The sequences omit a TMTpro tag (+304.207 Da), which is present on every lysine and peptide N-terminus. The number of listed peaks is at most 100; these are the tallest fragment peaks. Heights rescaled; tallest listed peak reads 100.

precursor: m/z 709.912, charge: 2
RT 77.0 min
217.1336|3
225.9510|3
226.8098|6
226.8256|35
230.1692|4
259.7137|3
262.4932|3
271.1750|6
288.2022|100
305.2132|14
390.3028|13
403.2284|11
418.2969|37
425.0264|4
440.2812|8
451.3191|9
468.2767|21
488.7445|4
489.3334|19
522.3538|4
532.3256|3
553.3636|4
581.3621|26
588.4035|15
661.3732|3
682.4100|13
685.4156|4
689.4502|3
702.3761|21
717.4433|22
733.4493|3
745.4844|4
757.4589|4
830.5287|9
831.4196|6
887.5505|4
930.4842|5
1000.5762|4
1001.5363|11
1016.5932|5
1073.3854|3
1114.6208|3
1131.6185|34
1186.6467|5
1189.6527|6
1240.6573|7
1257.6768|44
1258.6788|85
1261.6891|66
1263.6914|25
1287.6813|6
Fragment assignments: {"y2 +LR": 288.2022, "y3 +D": 403.2284, "y6 +LGE": 702.3761, "y7 +E": 831.4196, "y8 +V": 930.4842, "b1 +L": 418.2969, "b2 +A": 489.3334, "b3 +V": 588.4035, "b4 +E": 717.4433, "b5 +L": 830.5287, "b6 +G": 887.5505, "b7 +E": 1016.5932, "b8 +D": 1131.6185, "y2-NH3": 271.1750, "a1": 390.3028, "a4": 689.4502, "cleaved tag": 305.2132}
Putative peptide: LAVELGEDLR (99%)
Molecular formula: C56[13C]7H108N14[15N]2O20; Intensity explained: 43%; Bond coverage: 8 of 9; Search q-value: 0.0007; Organism: Bdellovibrio bacteriovorus

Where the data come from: Organism: Bdellovibrio bacteriovorus HD100. Experimental condition: strain: HD100 and K-12 MG1655; material: cell pellet; genotype: wild type; medium: Ca/HEPES buffer. Proteolysis: trypsin. Mass spectrometer used: Orbitrap Fusion Lumos.